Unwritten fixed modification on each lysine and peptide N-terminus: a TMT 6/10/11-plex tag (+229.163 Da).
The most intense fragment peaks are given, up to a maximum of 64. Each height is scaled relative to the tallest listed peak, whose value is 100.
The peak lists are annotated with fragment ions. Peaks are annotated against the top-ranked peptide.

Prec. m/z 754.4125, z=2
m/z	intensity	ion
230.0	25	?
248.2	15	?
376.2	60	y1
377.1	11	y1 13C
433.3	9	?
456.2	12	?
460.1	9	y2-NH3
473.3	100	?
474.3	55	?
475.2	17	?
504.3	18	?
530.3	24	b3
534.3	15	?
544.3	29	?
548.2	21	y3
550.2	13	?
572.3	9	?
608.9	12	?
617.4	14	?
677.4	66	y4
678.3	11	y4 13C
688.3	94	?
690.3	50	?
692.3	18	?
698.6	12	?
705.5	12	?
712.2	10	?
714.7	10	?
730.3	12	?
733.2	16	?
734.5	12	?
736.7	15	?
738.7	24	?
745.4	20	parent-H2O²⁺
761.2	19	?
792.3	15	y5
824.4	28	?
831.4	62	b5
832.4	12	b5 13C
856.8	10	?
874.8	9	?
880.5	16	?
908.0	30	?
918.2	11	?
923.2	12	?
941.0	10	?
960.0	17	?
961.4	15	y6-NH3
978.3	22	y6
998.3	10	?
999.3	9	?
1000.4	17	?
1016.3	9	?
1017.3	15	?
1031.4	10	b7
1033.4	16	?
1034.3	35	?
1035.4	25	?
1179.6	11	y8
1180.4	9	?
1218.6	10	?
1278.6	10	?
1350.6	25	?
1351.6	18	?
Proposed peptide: VSNWDEATK (confidence 0.99)
Modifications: only the fixed ones; Formula: C61[13C]8H108N14[15N]2O21; Monoisotopic mass: 1506.8084 Da; Share of listed intensity explained: 27%; Protein's organism: Homo sapiens

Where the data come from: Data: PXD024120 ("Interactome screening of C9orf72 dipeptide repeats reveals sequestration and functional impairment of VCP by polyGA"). Species: Homo sapiens. Recorded for this sample: strain: HEK293T; material: cells; extract: streptavidin pull-down of biotinylated proteins; mixed conditions: BioID2 alone, BioID2-polyGP, -polyGA, -polyPA, -polyGR, -polyPR, pools. The sample was digested using trypsin. How were the spectra acquired? On Orbitrap Fusion Lumos, using CID. The fragment scans are low resolution (about ±0.5 m/z).